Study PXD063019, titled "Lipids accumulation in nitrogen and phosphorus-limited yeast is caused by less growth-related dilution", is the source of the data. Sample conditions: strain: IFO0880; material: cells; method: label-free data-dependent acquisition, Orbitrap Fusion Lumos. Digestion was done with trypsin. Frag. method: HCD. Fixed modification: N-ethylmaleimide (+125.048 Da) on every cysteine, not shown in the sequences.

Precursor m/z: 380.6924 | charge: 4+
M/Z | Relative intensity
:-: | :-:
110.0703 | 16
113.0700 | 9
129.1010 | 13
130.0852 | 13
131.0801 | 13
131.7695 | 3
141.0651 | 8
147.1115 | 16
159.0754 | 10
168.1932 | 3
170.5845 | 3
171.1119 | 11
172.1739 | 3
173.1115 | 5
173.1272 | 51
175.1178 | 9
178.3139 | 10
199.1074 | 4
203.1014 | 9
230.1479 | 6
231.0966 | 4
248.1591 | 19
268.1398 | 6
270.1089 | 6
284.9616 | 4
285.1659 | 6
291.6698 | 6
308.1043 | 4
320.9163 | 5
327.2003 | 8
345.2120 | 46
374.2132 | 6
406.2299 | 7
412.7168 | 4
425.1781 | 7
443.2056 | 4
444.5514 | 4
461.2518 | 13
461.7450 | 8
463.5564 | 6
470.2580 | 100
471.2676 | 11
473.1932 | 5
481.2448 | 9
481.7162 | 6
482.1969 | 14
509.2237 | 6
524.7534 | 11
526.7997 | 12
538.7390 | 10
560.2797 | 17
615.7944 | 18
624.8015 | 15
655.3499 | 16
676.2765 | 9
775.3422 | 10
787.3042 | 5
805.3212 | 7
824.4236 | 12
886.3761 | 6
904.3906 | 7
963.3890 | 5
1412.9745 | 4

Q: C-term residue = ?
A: Lysine (K)

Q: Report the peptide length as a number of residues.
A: 14 residues long.

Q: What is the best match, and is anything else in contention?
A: LGTEASHHENVPTK
Probability correct: 99%

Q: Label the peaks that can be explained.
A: Imm-H at 110.0703; y1-18 at 129.1010; y1-17 at 130.0852; y1 at 147.1115; b2 at 171.1119; y3^2 at 173.1115; y2-18 at 230.1479; y2 at 248.1591; y3-18 at 327.2003; y3 at 345.2120; y7^2 at 412.7168; int EASH at 425.1781; y8^2 at 481.2448; b9^2 at 481.7162; y9^2 at 524.7534; b10^2 at 538.7390; y10^2 at 560.2797; y11-18^2 at 615.7944; y11^2 at 624.8015; y7 at 824.4236